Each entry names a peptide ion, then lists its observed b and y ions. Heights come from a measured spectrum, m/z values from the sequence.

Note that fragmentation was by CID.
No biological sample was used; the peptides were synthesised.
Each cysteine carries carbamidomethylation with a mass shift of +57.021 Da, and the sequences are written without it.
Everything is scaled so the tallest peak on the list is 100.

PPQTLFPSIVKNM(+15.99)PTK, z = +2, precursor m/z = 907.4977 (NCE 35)
[323.171 9] b3
[345.213 10] y3
[424.219 8] b4
[492.249 5] y4
[517.289 1] y9(2+)
[537.303 21] b5
[565.816 2] y10(2+)
[604.856 1] b11(2+)
[606.292 9] y5
[639.350 5] y11(2+)
[661.877 3] b12(2+)
[684.372 50] b6
[695.892 2] y12(2+)
[734.387 12] y6
[735.395 9] b13(2+)
[746.416 5] y13(2+)
[781.424 2] b7
[783.921 3] b14(2+)
[810.445 15] y14(2+)
[833.455 13] y7
[834.445 13] b15(2+)
[858.971 32] y15(2+)
[868.456 6] b8
[946.539 4] y8
[981.540 15] b9
[1033.571 5] y9
[1080.609 23] b10
[1130.624 100] y10
[1208.704 17] b11
[1277.692 59] y11
[1322.747 7] b12
[1390.776 7] y12
[1469.782 17] b13
[1491.824 9] y13
[1566.835 1] b14
[1619.883 2] y14
[1667.883 2] b15
[1716.935 1] y15

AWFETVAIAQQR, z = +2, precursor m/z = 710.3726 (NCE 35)
[258.124 5] b2
[303.178 9] y2
[405.192 4] b3
[431.236 55] y3
[443.759 1] y8(2+)
[502.273 100] y4
[508.280 1] y9(2+)
[534.235 6] b4
[581.814 7] y10(2+)
[615.357 45] y5
[635.282 8] b5
[686.394 75] y6
[734.351 20] b6
[785.463 15] y7
[805.388 23] b7
[886.510 15] y8
[918.472 51] b8
[989.509 36] b9
[1015.553 8] y9
[1117.568 9] b10
[1162.621 9] y10
[1245.626 5] b11

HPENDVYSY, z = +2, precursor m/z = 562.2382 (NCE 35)
[182.081 27] y1
[235.119 2] b2
[239.606 1] b4(2+)
[269.113 60] y2
[297.119 1] b5(2+)
[364.162 1] b3
[428.185 8] b7(2+)
[432.177 44] y3
[471.701 42] b8(2+)
[478.204 1] b4
[531.245 3] y4
[593.231 3] b5
[646.272 1] y5
[692.300 56] b6
[760.315 1] y6
[855.363 100] b7
[889.357 1] y7
[942.395 68] b8
[986.410 1] y8

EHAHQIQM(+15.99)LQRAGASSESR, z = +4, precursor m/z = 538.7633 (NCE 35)
[159.073 1] b4(3+)
[175.119 1] y1
[196.100 1] y3(2+)
[238.106 1] b4(2+)
[239.454 1] b6(3+)
[239.616 1] y4(2+)
[262.151 8] y2
[267.109 1] b2
[282.140 1] b7(3+)
[283.132 1] y5(2+)
[302.135 1] b5(2+)
[307.490 1] y9(3+)
[318.651 1] y6(2+)
[331.152 1] b8(3+)
[338.146 1] b3
[347.162 1] y7(2+)
[350.176 5] y10(3+)
[358.677 3] b6(2+)
[387.871 1] y11(3+)
[391.194 2] y3
[411.533 1] b10(3+)
[422.707 3] b7(2+)
[436.882 2] y12(3+)
[460.731 4] y9(2+)
[475.205 3] b4
[478.226 5] y4
[479.569 11] y13(3+)
[487.246 15] b12(3+)
[496.224 4] b8(2+)
[506.253 8] b13(3+)
[517.263 10] y14(3+)
[524.760 20] y10(2+)
[529.932 100] b14(3+)
[552.766 3] b9(2+)
[558.943 2] b15(3+)
[559.949 3] y15(3+)
[565.258 4] y5
[581.302 14] y11(2+)
[603.263 3] b5
[605.636 6] y16(3+)
[616.796 2] b10(2+)
[629.315 12] y17(3+)
[630.967 3] b17(3+)
[636.295 3] y6
[654.820 27] y12(2+)
[659.978 1] b18(3+)
[693.316 3] y7
[716.347 3] b6
[718.849 20] y13(2+)
[730.365 1] b12(2+)
[758.875 1] b13(2+)
[764.353 1] y8
[775.391 3] y14(2+)
[794.394 1] b14(2+)
[837.910 1] b15(2+)
[844.406 1] b7
[920.454 1] y9
[943.469 1] y17(2+)
[945.947 1] b17(2+)
[991.441 1] b8
[1048.513 1] y10

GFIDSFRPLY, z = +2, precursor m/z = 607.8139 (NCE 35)
[182.081 4] y1
[205.097 9] b2
[295.165 2] y2
[318.181 14] b3
[391.713 1] y6(2+)
[392.218 69] y3
[412.208 1] b7(2+)
[433.208 13] b4
[449.227 1] y7(2+)
[460.735 2] b8(2+)
[505.769 32] y8(2+)
[517.277 29] b9(2+)
[520.240 19] b5
[548.319 36] y4
[579.303 1] y9(2+)
[667.309 17] b6
[695.388 31] y5
[782.420 30] y6
[823.410 100] b7
[897.446 62] y7
[920.462 1] b8
[1010.531 16] y8
[1033.547 24] b9